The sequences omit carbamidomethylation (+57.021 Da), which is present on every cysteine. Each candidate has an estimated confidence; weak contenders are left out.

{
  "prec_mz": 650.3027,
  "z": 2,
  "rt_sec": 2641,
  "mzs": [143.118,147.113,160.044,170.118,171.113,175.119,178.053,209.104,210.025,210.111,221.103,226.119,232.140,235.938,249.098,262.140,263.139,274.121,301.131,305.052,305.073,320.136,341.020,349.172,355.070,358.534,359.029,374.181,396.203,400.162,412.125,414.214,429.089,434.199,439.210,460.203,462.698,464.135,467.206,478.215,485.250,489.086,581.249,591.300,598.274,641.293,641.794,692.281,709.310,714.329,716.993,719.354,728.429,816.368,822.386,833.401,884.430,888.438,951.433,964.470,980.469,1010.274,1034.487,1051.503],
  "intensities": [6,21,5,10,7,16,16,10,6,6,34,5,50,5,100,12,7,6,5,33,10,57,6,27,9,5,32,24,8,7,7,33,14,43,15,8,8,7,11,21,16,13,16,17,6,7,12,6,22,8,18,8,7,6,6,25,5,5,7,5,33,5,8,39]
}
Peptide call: (pyro)-QHAFNQLESDK (near certain, 99%)
Elemental formula: C56H82N16O20
Calculated monoisotopic mass: 1298.5891 Da
Cleavages seen: 9 of 10
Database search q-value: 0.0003
Protein match: Polypeptide N-acetylgalactosaminyltransferase 16 (Galnt16, Q9JJ61)
Organism: Mus musculus
Observed mass: 1298.591 Da
Peaks accounted for: 147.113: y1, 209.104: internal HA, 221.103: a2, 249.098: b2, 262.140: y2, 320.136: b3, 349.172: y3, 439.210: a4, 460.203: y4-H2O, 467.206: b4, 478.215: y4, 581.249: b5, 591.300: y5, 641.293: precursor-H2O++, 641.794: precursor-NH3++, 692.281: b6-NH3, 709.310: b6, 719.354: y6, 816.368: y7-NH3, 822.386: b7, 833.401: y7, 951.433: b8, 980.469: y8, 1034.487: y9-NH3, 1051.503: y9

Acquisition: The sample comes from Mus musculus. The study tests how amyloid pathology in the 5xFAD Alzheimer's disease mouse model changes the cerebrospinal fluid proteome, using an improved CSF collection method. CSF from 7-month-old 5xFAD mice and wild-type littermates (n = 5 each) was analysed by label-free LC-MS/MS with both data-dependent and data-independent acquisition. The sample: material: cerebrospinal fluid. Proteolysis: trypsin. Recorded with HCD fragmentation (instrument: Q Exactive HF).